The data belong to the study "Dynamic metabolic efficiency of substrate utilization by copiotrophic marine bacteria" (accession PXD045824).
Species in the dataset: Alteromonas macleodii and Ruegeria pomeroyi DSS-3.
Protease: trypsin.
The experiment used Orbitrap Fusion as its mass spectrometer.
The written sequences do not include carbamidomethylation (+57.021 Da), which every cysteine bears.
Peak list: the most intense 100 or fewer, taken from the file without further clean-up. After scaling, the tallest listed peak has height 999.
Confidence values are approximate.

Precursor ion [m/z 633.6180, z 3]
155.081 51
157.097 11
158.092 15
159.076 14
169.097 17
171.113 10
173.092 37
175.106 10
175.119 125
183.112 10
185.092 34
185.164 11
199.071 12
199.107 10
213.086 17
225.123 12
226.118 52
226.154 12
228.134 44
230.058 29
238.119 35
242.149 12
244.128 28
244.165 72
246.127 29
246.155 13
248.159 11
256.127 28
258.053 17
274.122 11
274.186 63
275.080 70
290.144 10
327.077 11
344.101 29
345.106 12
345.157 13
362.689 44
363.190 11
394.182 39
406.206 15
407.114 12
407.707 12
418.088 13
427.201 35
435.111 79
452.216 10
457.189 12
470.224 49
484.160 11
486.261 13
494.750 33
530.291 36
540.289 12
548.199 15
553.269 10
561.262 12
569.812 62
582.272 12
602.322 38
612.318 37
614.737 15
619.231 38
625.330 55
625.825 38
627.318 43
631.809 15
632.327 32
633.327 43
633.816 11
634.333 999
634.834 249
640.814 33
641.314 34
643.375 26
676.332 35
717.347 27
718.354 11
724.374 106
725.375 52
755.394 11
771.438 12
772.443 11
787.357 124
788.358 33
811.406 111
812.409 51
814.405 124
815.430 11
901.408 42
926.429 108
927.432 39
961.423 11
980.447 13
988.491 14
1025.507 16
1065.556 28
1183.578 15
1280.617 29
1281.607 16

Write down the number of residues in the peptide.
17 residues.

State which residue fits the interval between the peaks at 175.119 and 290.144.
The gap amounts to 115.025; the matching residue is aspartate (D) at residue mass 115.027.

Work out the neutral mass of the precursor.
Take the m/z, subtract 1.00728, multiply what remains by 3, and you get 1897.832 Da.

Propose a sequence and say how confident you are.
{"CNCIAPGTVDSPSLHDR": "99%"}

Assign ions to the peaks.
158.092: y1-NH3
175.119: y1
226.118: internal-APG
238.119: internal-PGT-H2O
256.127: internal-PGT
258.053: b2-NH3
275.080: b2
290.144: y2
345.157: internal-CIA
362.689: y6²⁺
363.190: y6²⁺ 13C
406.206: y7²⁺
407.114: a3
418.088: b3-NH3
427.201: y3
435.111: b3
470.224: internal-PGTVD
540.289: y4
548.199: b4
619.231: b5
627.318: y5
631.809: y12-H2O²⁺
640.814: y12²⁺
641.314: y12²⁺ 13C
676.332: y13²⁺
724.374: y6
725.375: y6 13C
811.406: y7
812.409: y7 13C
926.429: y8
927.432: y8 13C
1025.507: y9
1183.578: y11
1280.617: y12

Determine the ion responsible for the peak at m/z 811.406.
The annotation at m/z 811.406 is y7, which stands for the last 7 residues (SPSLHDR), charge 1+.

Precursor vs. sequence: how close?
Against the calculated m/z of 633.6210, the error is -4.7 ppm.

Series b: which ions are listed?
b2, b3, b4 and b5.

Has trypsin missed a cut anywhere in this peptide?
No.